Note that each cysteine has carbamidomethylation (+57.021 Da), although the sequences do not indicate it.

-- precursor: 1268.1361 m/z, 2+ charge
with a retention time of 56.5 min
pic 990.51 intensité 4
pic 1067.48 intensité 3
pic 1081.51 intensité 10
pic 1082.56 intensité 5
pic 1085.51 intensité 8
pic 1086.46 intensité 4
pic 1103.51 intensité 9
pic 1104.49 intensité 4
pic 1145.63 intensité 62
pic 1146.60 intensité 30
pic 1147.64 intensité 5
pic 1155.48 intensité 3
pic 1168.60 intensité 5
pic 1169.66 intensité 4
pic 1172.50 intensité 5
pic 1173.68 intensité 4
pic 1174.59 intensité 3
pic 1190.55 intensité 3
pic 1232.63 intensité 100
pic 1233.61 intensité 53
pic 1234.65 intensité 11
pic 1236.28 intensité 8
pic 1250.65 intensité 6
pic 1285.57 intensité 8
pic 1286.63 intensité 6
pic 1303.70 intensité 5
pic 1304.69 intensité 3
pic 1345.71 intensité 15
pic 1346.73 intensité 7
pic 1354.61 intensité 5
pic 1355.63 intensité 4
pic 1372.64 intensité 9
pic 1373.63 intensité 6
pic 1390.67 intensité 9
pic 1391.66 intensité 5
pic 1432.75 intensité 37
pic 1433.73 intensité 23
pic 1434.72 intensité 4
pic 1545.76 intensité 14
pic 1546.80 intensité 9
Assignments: 990.51 -> b8 | 1081.51 -> y19^2 | 1085.51 -> b9-H2O | 1103.51 -> b9 | 1104.49 -> b9 13C | 1145.63 -> y10 | 1146.60 -> y10 13C | 1172.50 -> b10-H2O | 1173.68 -> b10-H2O 13C | 1190.55 -> b10 | 1232.63 -> y11 | 1233.61 -> y11 13C | 1285.57 -> b11-H2O | 1303.70 -> b11 | 1304.69 -> b11 13C | 1345.71 -> y12 | 1346.73 -> y12 13C | 1372.64 -> b12-H2O | 1390.67 -> b12 | 1391.66 -> b12 13C | 1432.75 -> y13 | 1433.73 -> y13 13C | 1545.76 -> y14 | 1546.80 -> y14 13C
Call: TSWLQDCVLSLSPTNDLM(ox)VIAR
ID confidence: fairly high
Not ruled out: n/a
Modifications: oxidation on M18
Chemical formula: C109H179N29O36S2
Calculated mass: 2534.2509 Da
Precursor error: +2.7 ppm
Bonds covered: 6 of 21
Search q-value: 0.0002
Measured neutral mass: 2534.258 Da

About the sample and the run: Sample conditions: run type: standard; material: synthetic tryptic peptide pool. Spectra were acquired by CID fragmentation; the instrument was Orbitrap Fusion ETD. Expect fragment mass errors of up to 0.5 m/z. Material: synthetic peptides.